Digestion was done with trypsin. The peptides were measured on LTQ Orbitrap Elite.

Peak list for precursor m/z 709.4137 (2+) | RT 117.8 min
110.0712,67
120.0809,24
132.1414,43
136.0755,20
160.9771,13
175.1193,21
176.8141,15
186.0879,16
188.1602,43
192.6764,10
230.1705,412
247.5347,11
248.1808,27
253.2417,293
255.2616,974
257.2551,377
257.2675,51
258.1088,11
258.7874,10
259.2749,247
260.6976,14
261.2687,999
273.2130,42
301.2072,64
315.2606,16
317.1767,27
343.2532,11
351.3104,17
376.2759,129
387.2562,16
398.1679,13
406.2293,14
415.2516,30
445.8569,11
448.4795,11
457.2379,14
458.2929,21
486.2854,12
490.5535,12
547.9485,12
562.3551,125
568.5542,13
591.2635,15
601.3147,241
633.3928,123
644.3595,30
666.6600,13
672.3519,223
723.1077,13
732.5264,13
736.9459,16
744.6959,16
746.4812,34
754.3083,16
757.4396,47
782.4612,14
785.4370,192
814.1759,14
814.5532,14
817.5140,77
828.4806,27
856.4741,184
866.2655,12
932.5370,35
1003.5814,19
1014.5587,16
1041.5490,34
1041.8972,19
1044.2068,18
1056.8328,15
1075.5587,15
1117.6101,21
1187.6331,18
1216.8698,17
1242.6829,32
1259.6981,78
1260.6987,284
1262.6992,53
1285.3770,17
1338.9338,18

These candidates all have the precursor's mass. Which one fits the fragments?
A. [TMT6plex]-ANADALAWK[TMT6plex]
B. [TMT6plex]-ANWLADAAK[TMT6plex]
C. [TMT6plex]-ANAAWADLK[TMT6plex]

A

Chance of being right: 99%
Fragment ions: 230.1705: intact tag; 258.1088: internal ADA; 273.2130: a1; 301.2072: b1; 376.2759: y1; 387.2562: a2; 415.2516: b2; 458.2929: a3; 486.2854: b3; 562.3551: y2; 601.3147: b4; 633.3928: y3; 644.3595: a5; 672.3519: b5; 746.4812: y4; 757.4396: a6; 785.4370: b6; 817.5140: y5; 828.4806: a7; 856.4741: b7; 932.5370: y6; 1003.5814: y7